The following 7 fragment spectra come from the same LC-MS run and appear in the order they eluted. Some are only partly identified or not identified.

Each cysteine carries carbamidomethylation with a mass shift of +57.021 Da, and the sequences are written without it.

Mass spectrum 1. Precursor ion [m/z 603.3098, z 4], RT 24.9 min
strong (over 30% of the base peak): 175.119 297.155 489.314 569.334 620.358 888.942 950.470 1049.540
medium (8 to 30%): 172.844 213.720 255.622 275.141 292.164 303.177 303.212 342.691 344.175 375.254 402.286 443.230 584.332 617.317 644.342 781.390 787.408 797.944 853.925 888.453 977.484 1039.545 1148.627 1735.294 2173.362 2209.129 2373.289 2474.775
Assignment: YKQGGVASGFQHVVTNDMSVKR selected as M+2 - high
Intensity explained: 50%; Bond coverage: 10 of 21; Source protein: Macrophage-capping protein (LOC106598932, A0A1S3QZ97); Position in protein: 111-132; Precursor neutral mass: 2409.210 Da (M+2 peak)
Fragment ions: y1 175.119 | b2-NH3 275.141 | b2 292.164 | y2 303.212 | b7-NH3++ 344.175 | y3 402.286 | y4 489.314 | y5 620.358 | y16++ 888.453 | y8 950.470 | b10-H2O 977.484 | y9 1049.540 | y10 1148.627

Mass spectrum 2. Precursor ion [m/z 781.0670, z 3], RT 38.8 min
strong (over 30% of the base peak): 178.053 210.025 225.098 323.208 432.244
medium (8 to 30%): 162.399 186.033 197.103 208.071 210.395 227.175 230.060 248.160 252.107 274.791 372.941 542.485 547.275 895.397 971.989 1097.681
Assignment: SHPGPVKPESFQLELFDPSTK selected as M+1 - low
Precursor neutral mass: 2340.179 Da (M+1 peak)
Fragment ions: a2 197.103 | b2 225.098 | y2 248.160 | y4 432.244 | y5 547.275

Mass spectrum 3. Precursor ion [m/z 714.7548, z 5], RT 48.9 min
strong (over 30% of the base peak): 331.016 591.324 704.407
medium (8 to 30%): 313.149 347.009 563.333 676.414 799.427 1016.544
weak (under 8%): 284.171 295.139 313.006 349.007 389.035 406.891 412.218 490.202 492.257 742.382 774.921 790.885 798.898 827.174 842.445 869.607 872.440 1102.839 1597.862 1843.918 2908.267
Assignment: RYTAVIPTNVYGPYDNFNFENGHVLSALMHK selected as M+2 - low; else RYTAVIPTNVYGPYDN(+0.98)FNFENGHVLSALMHK selected as M+1 - very low
Precursor neutral mass: 3568.738 Da (M+2 peak)
Fragment ions for the leading candidate: y2 284.171 | PTN-H2O internal 295.139 | PTN internal 313.149 | PTNV internal 412.218 | b4 492.257 | b5 591.324 | a6 676.414 | b6 704.407 | y14++ 798.898 | y15++ 872.440 | b9 1016.544

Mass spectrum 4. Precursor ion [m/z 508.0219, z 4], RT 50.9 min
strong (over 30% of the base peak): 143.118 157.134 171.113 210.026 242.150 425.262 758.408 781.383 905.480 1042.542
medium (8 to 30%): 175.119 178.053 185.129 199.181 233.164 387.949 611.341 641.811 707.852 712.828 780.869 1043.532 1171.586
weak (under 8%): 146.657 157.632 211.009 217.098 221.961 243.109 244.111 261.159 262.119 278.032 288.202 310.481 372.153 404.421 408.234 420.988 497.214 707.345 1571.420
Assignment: GLALIFNQEHFFWHLR selected as M+1 - very high
Intensity explained: 69%; Bond coverage: 11 of 15; Precursor neutral mass: 2028.058 Da (M+1 peak)
Fragment ions: a2 143.118 | LA-CO internal 157.134 | b2 171.113 | y1 175.119 | LA internal 185.129 | IF-CO internal 233.164 | b3 242.150 | NQ internal 243.109 | IF internal 261.159 | FN internal 262.119 | y2 288.202 | NQE internal 372.153 | y3-NH3 408.234 | y3 425.262 | y4 611.341 | y9-NH3++ 641.811 | y10++ 707.345 | y10++ iso1 707.852 | y5 758.408 | y6 905.480 | y7 1042.542 | y8 1171.586

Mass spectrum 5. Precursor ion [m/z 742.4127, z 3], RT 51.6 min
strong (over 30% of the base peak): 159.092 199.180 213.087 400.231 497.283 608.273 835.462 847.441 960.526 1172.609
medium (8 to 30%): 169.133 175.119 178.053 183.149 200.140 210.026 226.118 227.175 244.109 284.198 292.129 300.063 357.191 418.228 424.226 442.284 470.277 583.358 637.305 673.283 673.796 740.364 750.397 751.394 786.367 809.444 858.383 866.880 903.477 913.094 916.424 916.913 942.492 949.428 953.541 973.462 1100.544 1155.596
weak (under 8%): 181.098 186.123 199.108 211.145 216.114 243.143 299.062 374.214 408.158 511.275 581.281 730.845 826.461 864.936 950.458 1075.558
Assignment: LLGWIQNKVPDLPINNFSR selected as M+1 - very high
Intensity explained: 49%; Bond coverage: 11 of 18; Source protein: Filamin-B isoform X1 (flnba, A0ABM3DS75); Position in protein: 145-163; Precursor neutral mass: 2224.216 Da (M+1 peak)
Fragment ions: imm(W) 159.092 | y1 175.119 | LP-CO internal 183.149 | a2 199.180 | LP internal 211.145 | PD internal 213.087 | GW-CO internal 216.114 | b2 227.175 | NK internal 243.143 | GW internal 244.109 | b3 284.198 | LGW internal 357.191 | y7++ 424.226 | a4 442.284 | b4 470.277 | b5 583.358 | y5 637.305 | y6 750.397 | y6 iso1 751.394 | y7 847.441 | y8 960.526 | y9 1075.558 | y10-NH3 1155.596 | y10 1172.609

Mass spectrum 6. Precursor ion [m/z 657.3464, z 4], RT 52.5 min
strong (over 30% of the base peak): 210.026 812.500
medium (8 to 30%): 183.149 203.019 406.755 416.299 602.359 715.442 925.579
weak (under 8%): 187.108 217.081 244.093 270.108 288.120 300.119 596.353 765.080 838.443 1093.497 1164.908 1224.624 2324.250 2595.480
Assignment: ASEAPSDFKFLYDVELPIADKIR selected as M+2 - high
Intensity explained: 64%; Bond coverage: 6 of 22; Source protein: C-1-tetrahydrofolate synthase, cytoplasmic (mthfd1b, A0A1S3NV40); Position in protein: 804-826; Precursor neutral mass: 2625.356 Da (M+2 peak)
Fragment ions: SE internal 217.081 | b3-H2O 270.108 | b3 288.120 | PSD internal 300.119 | y7++ 406.755 | y3 416.299 | y5 602.359 | y6 715.442 | y7 812.500 | y8 925.579 | y21-H2O++ 1224.624

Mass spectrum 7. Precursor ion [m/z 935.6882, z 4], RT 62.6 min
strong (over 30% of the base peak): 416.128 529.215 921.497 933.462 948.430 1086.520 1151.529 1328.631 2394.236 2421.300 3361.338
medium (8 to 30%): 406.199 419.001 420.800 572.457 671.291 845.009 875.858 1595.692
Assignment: SAGPGERSSSGLLEWESINDAMEALSMINHYQMK selected as M+1 - low
Precursor neutral mass: 3738.724 Da (M+1 peak)
Fragment ions: y7 933.462 | y16++ 948.430 | b12 1086.520 | y9 1151.529 | b14 1328.631

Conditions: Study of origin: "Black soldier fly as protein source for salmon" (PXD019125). The sample under study is from Salmo salar. The study tested how diets with graded levels of black soldier fly larvae meal or paste, replacing part of the protein of a fishmeal and plant protein control diet, affect gut health, immune response and the skin mucus proteome of pre-smolt Atlantic salmon. Seven diets (two controls, three larvae meal levels, two larvae paste levels) were fed to triplicate tanks for seven weeks, and skin mucus from three fish per diet was analysed by label-free proteomics. Sample details: material: skin mucus; time: 7 weeks of feeding. Digestion of the proteins employed trypsin. The mass spectrometer used was Q Exactive, with HCD as the fragmentation method.